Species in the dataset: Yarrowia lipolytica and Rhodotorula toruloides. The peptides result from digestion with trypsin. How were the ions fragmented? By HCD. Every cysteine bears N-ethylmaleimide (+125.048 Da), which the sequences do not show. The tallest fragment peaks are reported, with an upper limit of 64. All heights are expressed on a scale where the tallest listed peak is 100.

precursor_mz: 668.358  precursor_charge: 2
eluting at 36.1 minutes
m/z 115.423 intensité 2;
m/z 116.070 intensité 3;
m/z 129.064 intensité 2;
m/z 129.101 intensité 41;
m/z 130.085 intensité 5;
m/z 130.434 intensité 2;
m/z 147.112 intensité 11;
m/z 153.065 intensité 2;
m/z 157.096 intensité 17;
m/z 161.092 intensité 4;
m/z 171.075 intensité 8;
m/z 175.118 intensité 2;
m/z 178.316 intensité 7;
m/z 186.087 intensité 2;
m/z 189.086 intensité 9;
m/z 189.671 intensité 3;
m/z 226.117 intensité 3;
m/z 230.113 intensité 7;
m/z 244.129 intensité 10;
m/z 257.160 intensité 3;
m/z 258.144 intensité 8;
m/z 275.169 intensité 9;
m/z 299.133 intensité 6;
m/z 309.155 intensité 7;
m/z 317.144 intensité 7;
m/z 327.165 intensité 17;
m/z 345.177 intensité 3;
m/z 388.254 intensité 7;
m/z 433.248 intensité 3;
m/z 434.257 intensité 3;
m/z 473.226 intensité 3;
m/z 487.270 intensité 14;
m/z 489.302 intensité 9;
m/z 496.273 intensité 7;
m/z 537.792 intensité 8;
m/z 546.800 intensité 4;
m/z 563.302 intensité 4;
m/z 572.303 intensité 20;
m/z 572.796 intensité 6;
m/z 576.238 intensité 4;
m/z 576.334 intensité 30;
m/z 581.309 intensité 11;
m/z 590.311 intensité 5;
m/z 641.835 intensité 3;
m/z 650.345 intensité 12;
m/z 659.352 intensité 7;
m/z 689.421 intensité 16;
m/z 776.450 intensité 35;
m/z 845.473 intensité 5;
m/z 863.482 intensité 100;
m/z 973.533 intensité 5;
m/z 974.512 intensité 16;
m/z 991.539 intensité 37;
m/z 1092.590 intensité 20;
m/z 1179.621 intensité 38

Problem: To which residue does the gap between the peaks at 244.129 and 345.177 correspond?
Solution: A residue mass of 101.048, that of threonine (T), matches the observed gap of 101.048.

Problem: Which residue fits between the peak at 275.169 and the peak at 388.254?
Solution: The residue mass of leucine or isoleucine (L/I) is 113.084, which matches the gap of 113.085.

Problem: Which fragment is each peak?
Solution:
147.112  y1+ +K
275.169  y2+ +Q
388.254  y3+ +L
489.302  y4+ +T
576.334  y5+ +S
689.421  y6+ +L
776.450  y7+ +S
863.482  y8+ +S
991.539  y9+ +Q
496.273  y9++
1092.590  y10+ +T
546.800  y10++
1179.621  y11+ +S
590.311  y11++
157.096  b2+ +GV
244.129  b3+ +S
345.177  b4+ +T
130.085  y1-NH3+
257.160  y2-H2O+
258.144  y2-NH3+
845.473  y8-H2O+
973.533  y9-H2O+
974.512  y9-NH3+
487.270  y9-H2O++
537.792  y10-H2O++
581.309  y11-H2O++
226.117  b3-H2O+
327.165  b4-H2O+
129.101  a2+
659.352  precursor-H2O++
161.092  internal-ST-CO
171.075  internal-ST-H2O
189.086  internal-ST
230.113  internal-TQ
299.133  internal-STQ-H2O
317.144  internal-STQ

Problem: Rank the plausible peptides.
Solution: GVSTQSSLSTLQK
Estimated probability: 99%

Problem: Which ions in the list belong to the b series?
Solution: b2, b3 and b4.

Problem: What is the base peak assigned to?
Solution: The peak at m/z 863.482 comes from y8+, that is, the last 8 residues (SSLSTLQK), charge 1+.

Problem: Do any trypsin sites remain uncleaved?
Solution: No missed sites.

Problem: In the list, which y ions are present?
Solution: y1, y2, y3, y4, y5, y6, y7, y8, y9, y10 and y11.